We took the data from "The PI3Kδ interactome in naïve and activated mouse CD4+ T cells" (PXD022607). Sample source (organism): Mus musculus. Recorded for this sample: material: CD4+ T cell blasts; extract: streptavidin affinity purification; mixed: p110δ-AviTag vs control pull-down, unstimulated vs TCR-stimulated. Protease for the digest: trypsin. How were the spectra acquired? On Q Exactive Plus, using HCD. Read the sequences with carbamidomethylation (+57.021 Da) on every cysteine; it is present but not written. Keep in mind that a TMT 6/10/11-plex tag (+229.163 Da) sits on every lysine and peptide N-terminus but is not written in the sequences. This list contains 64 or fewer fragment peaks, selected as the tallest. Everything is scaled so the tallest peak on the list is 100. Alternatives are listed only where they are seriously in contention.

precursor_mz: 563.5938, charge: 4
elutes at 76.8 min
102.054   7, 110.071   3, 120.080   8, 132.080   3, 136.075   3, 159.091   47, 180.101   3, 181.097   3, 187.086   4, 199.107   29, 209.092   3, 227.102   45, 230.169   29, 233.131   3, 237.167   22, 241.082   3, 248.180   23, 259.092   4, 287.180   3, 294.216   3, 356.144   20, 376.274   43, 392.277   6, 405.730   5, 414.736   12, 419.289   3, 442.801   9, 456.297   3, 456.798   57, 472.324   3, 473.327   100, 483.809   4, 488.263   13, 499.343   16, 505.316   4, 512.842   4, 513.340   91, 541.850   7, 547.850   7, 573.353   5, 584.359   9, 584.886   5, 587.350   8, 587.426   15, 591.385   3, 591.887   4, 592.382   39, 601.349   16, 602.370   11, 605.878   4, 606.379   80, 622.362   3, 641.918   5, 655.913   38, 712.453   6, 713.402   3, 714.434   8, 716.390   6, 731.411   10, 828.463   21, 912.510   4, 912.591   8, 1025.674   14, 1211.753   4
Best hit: KPVELWVLPEEPK (0.99)
Formula: C99[13C]12H178N19[15N]3O26
Calculated mass: 2250.3596 Da
Precursor mass error: -6.0 ppm
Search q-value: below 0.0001
Protein: Junctional adhesion molecule-like (Jaml, Q80UL9)
Residues: 132-144
Fragment assignments:
376.274,y1
473.327,y2
237.167,y2 2+
602.370,y3
731.411,y4
828.463,y5
414.736,y5 2+
587.426,b1
294.216,b1 2+
392.277,b3 2+
912.591,b4
456.798,b4 2+
1025.674,b5
513.340,b5 2+
1211.753,b6
606.379,b6 2+
655.913,b7 2+
712.453,b8 2+
456.297,y2-NH3
584.359,y3-H2O
713.402,y4-H2O
405.730,y5-H2O 2+
199.107,PE-CO internal
209.092,PE-H2O internal
227.102,PE internal
241.082,EE-H2O internal
259.092,EE internal
356.144,PEE internal
102.054,imm E
159.091,imm W
230.169,whole tag